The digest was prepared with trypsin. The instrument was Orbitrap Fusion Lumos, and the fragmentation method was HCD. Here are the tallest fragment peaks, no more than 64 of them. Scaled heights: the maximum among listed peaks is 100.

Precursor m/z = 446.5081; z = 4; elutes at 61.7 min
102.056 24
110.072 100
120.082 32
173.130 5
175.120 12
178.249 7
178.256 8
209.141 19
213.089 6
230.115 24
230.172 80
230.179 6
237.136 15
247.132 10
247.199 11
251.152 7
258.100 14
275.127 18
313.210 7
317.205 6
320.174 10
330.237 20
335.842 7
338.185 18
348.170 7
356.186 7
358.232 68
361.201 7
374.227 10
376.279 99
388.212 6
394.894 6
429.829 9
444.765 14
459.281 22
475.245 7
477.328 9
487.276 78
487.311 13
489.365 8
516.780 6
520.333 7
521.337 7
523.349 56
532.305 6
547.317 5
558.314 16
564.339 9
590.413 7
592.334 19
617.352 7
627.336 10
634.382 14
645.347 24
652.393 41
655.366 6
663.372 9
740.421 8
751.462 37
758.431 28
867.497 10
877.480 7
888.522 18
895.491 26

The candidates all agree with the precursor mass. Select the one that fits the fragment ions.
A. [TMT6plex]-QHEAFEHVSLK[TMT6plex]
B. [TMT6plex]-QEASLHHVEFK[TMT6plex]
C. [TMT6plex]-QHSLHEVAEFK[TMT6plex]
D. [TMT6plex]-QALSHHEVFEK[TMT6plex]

Candidate B: [TMT6plex]-QEASLHHVEFK[TMT6plex].

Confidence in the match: 0.99
What each peak is:
102.056 imm. E
110.072 imm. H
120.082 imm. F
209.141 internal HV-CO
230.172 cleaved tag
237.136 internal HV
247.132 internal HH-CO
251.152 internal LH
275.127 internal HH
320.174 internal SLH-H2O
330.237 a1
338.185 internal SLH
358.232 b1
376.279 y1
388.212 internal LHH
444.765 y5++
459.281 a2
475.245 internal SLHH
487.276 b2
516.780 b7++
523.349 y2
558.314 b3
617.352 a4
627.336 b4-H2O
634.382 y3-H2O
645.347 b4
652.393 y3
740.421 b5-H2O
751.462 y4
758.431 b5
867.497 a6
877.480 b6-H2O
888.522 y5
895.491 b6